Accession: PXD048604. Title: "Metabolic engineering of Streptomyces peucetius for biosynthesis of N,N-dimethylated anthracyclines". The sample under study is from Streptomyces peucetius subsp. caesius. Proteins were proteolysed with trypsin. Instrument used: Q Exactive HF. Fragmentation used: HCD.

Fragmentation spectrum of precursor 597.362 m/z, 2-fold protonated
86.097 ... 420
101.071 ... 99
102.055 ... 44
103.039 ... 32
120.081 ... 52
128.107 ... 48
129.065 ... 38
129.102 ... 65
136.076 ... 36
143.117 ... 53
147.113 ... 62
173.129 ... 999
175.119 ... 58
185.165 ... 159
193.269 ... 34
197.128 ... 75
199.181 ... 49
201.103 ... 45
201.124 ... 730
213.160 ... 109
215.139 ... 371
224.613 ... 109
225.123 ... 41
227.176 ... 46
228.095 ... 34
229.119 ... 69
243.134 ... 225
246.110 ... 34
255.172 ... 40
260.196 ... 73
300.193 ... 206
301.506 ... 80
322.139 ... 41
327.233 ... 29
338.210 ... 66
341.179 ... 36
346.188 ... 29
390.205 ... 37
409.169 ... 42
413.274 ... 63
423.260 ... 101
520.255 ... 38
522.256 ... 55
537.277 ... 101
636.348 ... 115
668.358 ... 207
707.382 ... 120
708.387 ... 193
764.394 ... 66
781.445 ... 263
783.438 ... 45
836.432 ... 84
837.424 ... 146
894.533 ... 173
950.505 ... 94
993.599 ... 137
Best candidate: TVVLLSSAYLK, probability 99%
PTMs: none; Molecular formula: C56H96N12O16; Theoretical neutral mass: 1192.7067 Da; Intensity explained: 59%; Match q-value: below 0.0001; Protein match: FxSxx-COOH system tetratricopeptide repeat protein (fxsT, A0ABY6I2X8); Protein positions: 391-401; Residues whose order the peaks leave open: T1-V2, S6-A8
Assigned peaks: 173.13 is a2 | 201.12 is b2 | 86.10 is immonium L/I | 781.45 is y7 | 668.36 is y6 | 300.19 is b3 | 894.53 is y8 | 185.17 is int(VL-CO) | 993.60 is y9 | 213.16 is int(VL) | 423.26 is y3 | 260.20 is y2 | 129.10 is y1-H2O | 413.27 is b4 | 147.11 is y1 | 199.18 is int(LL-CO) | 227.18 is int(LL) | 409.17 is int(SSAY) | 322.14 is int(SAY) | 136.08 is immonium Y | 246.11 is int(SSA)